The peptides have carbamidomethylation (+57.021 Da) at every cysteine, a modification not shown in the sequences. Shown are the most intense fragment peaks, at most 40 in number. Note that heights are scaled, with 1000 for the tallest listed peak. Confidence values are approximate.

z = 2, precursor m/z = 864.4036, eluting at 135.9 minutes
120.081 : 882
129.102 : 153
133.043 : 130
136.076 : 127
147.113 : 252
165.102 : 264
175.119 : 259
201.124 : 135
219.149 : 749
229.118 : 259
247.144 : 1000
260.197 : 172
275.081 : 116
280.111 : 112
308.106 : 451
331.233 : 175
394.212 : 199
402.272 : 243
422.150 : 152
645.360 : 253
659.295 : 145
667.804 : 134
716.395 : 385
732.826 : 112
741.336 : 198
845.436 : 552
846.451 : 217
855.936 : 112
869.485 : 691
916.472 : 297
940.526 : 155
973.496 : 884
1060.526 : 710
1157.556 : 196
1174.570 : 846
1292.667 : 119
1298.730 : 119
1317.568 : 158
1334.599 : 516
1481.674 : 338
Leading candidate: VFFCNSGAEANEAAIK
Confidence: confident
Alternatives: none in contention
Mods: only the fixed ones | Chemical formula: C75H114N20O25S | Precursor mass error: -3.4 ppm | Precursor neutral mass: 1726.793 Da | Order not shown by the fragments: V1-F2, N11-E12
Ions assigned:
  147.113 y1
  260.197 y2
  331.233 y3
  402.272 y4
  645.360 y6
  716.395 y7
  845.436 y8
  916.472 y9
  973.496 y10
  1060.526 y11
  1174.570 y12
  1334.599 y13
  667.804 y13 2+
  1481.674 y14
  741.336 y14 2+
  247.144 b2
  394.212 b3
  129.102 y1-H2O
  1317.568 y13-NH3
  659.295 y13-NH3 2+
  732.826 y14-NH3 2+
  219.149 a2
  275.081 int. CN
  280.111 int. FC-CO
  308.106 int. FC
  422.150 int. FCN
  120.081 imm. F
  133.043 imm. C(cam)

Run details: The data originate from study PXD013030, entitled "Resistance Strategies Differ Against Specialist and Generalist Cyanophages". Sample conditions: organism: Synechococcus; treatment: cyanophage infection. The peptides come from proteins digested with trypsin. Mass spectrometer: Q Exactive. Fragmentation method: HCD.